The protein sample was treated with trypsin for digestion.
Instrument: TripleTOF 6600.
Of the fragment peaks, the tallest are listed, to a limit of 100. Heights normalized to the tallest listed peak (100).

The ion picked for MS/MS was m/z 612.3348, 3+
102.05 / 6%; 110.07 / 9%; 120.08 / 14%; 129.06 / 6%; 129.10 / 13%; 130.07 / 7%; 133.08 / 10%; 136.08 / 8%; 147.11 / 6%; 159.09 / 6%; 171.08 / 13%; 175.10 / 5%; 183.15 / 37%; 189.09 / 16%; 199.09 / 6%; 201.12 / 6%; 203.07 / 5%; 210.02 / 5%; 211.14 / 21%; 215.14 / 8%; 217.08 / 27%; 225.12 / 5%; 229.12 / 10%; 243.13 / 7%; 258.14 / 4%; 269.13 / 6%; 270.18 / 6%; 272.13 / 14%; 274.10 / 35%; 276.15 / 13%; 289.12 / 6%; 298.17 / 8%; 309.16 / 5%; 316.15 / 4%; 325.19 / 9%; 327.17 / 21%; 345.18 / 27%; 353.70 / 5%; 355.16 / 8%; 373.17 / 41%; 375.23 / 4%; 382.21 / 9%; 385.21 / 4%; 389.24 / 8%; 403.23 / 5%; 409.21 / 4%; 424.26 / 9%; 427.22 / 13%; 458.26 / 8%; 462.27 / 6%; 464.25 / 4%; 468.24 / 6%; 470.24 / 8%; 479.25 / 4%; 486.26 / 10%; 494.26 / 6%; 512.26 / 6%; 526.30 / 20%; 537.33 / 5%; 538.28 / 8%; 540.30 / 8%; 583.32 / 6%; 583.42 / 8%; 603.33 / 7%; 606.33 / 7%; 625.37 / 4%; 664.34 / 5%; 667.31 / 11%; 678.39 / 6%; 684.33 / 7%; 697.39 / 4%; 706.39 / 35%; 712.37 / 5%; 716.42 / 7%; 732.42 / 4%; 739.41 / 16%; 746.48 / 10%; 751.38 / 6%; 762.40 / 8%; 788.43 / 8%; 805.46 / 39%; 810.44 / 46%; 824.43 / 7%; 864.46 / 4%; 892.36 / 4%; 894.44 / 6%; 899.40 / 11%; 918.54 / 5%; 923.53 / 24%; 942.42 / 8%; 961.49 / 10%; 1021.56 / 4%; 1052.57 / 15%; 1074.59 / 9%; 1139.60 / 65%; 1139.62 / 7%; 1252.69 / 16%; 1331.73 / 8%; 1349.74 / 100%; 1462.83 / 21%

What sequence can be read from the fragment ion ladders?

The uncharged mass of the precursor at m/z 612.3348 (3+) is 1833.983 Da.

y ladder from the C-terminus, baseline water + proton = 19.018:
y1 147.11: +128.09 = K
y2 276.15: +129.04 = E
y3 389.24: +113.09 = L/I
y4 526.30: +137.06 = H
y5 625.37: +99.07 = V
y6 739.41: +114.04 = N
y7 810.44: +71.03 = A
y8 923.53: +113.09 = L/I
y9 1052.57: +129.04 = E
y10 1139.60: +87.03 = S
y11 1252.69: +113.09 = L/I
y12 1349.74: +97.05 = P
y13 1462.83: +113.09 = L/I
Whole peptide (MH+) minus the last y ion: 372.16 = tentatively W + W

b series read N-terminus first; origin at a proton (1.007):
b2 217.08: +216.07 = perhaps D + T, or E + S (order unknown)
b3 274.10: +57.02 = G
b4 373.17: +99.07 = V
b5 486.26: +113.09 = L/I

That gives {216.07}GVLPLSELANVHLEK; these steps do not settle the rest. Read L as L or I.

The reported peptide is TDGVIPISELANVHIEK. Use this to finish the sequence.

The gap of 216.07 is TD, calculated 216.075.
Whole peptide: calculated 1833.984 Da, measured 1833.983.

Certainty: 99%
Fragment matches:
147.11 y1
276.15 y2
389.24 y3
526.30 y4
625.37 y5
739.41 y6
810.44 y7
923.53 y8
462.27 y8²⁺
1052.57 y9
1139.60 y10
1252.69 y11
1349.74 y12
1462.83 y13
217.08 b2
274.10 b3
373.17 b4
486.26 b5
129.10 y1-H2O
1331.73 y12-H2O
355.16 b4-H2O
468.24 b5-H2O
678.39 b7-H2O
894.44 b9-H2O
189.09 a2
345.18 a4
458.26 a5
606.33 precursor-H2O³⁺
183.15 internal-IP-CO
201.12 internal-IS
211.14 internal-IP
215.14 internal-EL-CO
243.13 internal-EL
298.17 internal-PIS
385.21 internal-DGVI
427.22 internal-PISE
540.30 internal-PISEL
110.07 Imm-H